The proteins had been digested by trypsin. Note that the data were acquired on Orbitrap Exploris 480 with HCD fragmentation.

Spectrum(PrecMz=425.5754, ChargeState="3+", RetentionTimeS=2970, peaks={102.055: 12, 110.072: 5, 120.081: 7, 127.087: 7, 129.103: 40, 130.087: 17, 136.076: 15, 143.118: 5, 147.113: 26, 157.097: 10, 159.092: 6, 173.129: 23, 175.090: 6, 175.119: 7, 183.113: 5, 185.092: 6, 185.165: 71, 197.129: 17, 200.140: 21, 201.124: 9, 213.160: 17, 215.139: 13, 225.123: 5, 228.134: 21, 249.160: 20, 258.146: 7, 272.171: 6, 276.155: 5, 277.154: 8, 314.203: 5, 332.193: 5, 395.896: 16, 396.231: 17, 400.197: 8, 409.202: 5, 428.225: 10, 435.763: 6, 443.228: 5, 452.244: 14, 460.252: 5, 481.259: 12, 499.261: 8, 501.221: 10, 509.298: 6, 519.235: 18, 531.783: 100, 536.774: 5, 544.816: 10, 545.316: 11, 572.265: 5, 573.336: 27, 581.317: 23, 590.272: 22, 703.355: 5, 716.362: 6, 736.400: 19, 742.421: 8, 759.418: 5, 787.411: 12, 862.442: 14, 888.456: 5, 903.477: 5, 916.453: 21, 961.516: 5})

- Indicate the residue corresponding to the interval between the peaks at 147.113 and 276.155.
  Subtraction gives 129.042, which matches the residue mass of glutamate (E) (129.043).

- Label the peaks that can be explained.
  y1 (147.113), y2 (276.155), y7 (862.442), y8 (961.516), y8(2+) (481.259), y9(2+) (531.783), y10(2+) (581.317), b2 (213.160), y1-H2O (129.103), y1-NH3 (130.087), y2-H2O (258.146), a2 (185.165), E immonium (102.055), F immonium (120.081)

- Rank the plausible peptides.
  * LVTVDRPFAEK, 99%

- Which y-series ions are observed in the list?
  y1, y2, y7, y8, y9 and y10.

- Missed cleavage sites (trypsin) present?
  The peptide contains none.

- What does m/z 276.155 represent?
  m/z 276.155 is due to y2, that is, the last 2 residues (EK), charge 1+.

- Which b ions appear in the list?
  b2.